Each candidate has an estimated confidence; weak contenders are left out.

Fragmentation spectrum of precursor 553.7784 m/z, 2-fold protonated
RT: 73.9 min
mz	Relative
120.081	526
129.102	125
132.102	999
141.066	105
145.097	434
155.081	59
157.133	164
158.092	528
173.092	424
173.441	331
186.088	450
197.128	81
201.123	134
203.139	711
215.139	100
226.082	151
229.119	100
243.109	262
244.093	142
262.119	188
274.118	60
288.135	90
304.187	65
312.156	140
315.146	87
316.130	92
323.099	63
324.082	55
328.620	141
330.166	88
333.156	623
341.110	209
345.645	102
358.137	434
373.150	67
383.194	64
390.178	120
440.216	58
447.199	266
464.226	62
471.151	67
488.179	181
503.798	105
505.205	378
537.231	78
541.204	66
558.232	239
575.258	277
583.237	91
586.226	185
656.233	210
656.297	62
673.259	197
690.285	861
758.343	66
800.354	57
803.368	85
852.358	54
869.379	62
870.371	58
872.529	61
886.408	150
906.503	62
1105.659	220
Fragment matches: imm. F at 120.081 | y1 at 132.102 | int TA-28 at 145.097 | int TA-18 at 155.081 | a2 at 158.092 | int TA at 173.092 | b2 at 186.088 | int IT-18 at 197.128 | int DI-28 at 201.123 | y2 at 203.139 | int IT at 215.139 | int DI at 229.119 | int NQ at 243.109 | int QD at 244.093 | int FN at 262.119 | y3 at 304.187 | int DIT-18 at 312.156 | b3-18 at 315.146 | b3-17 at 316.130 | int DIT at 330.166 | b3 at 333.156 | int NQD at 358.137 | int FNQ at 390.178 | b4 at 447.199 | int FNQD at 505.205 | b5-17 at 558.232 | b5 at 575.258 | b6-17 at 673.259 | b6 at 690.285 | b7 at 803.368 | b8-18 at 886.408
Top candidate: NAFNQDITAL, 99%
Calculated monoisotopic mass: 1105.5404 Da
Share of listed intensity explained: 72%
Cleavages seen: 8 of 9
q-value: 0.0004
From protein: Interferon-induced GTP-binding protein Mx1 (MX1, P20591)
Residues: 380-389
Protein's organism: Homo sapiens
Measured neutral mass: 1105.542 Da

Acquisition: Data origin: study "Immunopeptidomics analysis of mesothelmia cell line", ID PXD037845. Species: Homo sapiens. The samples were not digested with a protease. Instrument = Orbitrap Fusion.